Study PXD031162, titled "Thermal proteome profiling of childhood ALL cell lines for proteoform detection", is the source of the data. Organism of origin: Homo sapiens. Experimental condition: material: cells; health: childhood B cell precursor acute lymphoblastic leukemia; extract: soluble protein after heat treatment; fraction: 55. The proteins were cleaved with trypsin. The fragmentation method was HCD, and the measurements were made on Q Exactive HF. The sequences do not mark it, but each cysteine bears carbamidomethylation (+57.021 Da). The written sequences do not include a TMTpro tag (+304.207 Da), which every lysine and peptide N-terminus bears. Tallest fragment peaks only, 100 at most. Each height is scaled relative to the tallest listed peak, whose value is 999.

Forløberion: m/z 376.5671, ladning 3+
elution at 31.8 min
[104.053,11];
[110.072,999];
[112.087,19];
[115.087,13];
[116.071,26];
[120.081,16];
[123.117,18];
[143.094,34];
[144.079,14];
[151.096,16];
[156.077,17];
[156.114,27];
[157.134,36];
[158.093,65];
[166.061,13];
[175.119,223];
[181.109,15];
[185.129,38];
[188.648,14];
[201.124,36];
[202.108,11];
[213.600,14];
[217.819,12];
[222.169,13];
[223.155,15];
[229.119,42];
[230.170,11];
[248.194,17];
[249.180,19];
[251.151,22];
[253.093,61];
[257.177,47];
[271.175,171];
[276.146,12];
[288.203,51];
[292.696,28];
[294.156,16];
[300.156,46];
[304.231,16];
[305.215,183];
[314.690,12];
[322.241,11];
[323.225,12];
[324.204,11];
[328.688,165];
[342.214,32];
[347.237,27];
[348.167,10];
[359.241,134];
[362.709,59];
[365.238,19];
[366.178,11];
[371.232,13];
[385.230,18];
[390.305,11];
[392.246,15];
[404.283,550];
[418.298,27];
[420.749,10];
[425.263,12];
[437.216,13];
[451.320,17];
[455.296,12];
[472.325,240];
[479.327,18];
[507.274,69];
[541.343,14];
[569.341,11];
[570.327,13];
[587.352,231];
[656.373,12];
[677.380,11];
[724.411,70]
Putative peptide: VHDLALR
Confidence: very strong, 99%
Molecular formula: C44[13C]7H87N13[15N]2O13 | Precursor mass error: +1.0 ppm | Explained intensity: 82% | Bonds covered: 6 of 6 | Precursor neutral mass: 1126.679 Da
Peak identities: 110.072 imm(H) | 404.283 b1 | 472.325 y4 | 587.352 y5 | 175.119 y1 | 305.215 cleaved tag | 271.175 b2²⁺ | 328.688 b3²⁺ | 359.241 y3 | 724.411 y6 | 158.093 y1-NH3 | 253.093 HD internal | 362.709 y6²⁺ | 288.203 y2 | 300.156 DLA internal | 229.119 DL internal | 185.129 LA internal | 157.134 LA-CO internal | 201.124 DL-CO internal | 342.214 y3-NH3 | 112.087 imm(R-NH3) | 385.230 b4²⁺ | 541.343 b2 | 570.327 y5-NH3 | 437.216 HDLA internal | 656.373 b3 | 455.296 y4-NH3 | 366.178 HDL internal | 569.341 y5-H2O | 420.749 b5²⁺